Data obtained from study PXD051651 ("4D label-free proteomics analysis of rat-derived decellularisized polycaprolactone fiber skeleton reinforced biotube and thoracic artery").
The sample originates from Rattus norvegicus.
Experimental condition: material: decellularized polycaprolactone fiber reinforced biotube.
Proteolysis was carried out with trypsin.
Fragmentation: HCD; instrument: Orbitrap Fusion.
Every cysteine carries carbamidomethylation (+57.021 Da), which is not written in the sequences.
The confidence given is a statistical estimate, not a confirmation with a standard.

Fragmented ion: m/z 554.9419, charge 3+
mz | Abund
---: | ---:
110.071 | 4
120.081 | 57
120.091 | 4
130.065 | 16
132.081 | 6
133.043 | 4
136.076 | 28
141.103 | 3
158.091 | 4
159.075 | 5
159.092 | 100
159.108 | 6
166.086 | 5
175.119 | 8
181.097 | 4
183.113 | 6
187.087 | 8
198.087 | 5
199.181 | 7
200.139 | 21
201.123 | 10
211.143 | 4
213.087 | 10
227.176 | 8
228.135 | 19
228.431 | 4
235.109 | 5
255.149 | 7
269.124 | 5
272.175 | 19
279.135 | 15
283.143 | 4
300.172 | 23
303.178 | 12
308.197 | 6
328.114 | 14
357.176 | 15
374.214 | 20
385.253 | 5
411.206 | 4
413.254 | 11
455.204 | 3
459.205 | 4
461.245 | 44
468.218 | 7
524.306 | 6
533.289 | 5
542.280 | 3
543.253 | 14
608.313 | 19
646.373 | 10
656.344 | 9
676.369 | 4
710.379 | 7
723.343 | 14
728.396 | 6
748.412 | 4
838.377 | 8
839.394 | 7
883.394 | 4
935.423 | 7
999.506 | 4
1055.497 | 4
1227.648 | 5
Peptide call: WLLLSDPDDFSAGAR (confidence 99%)
Modifications: none
Chemical formula: C75H111N19O24
Mass error: -0.6 ppm
Share of listed intensity explained: 61%
Cleavages seen: 10 of 14
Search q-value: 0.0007
From protein: Dysferlin (Dysf, A0A0G2K7B6)
Residues: 354-368
Protein's organism: Rattus norvegicus
Observed mass: 1661.804 Da
Residues the ladder does not order: W1-L2, L4-D6, G13-A14
Annotated peaks: y1 175.119, y3 303.178, y4 374.214, y5 461.245, y6 608.313, y7 723.343, y8 838.377, y9 935.423, y9++ 468.218, b2 300.172, b3 413.254, b6 728.396, b9 1055.497, y1-NH3 158.091, y9-H2O++ 459.205, b6-H2O 710.379, a2 272.175, a3 385.253, internal SA 159.075, internal LS-H2O 183.113, internal LL-CO 199.181, internal LS 201.123, internal DP 213.087, internal LL 227.176, internal FS 235.109, internal DPD 328.114, immonium F 120.081, immonium W 159.092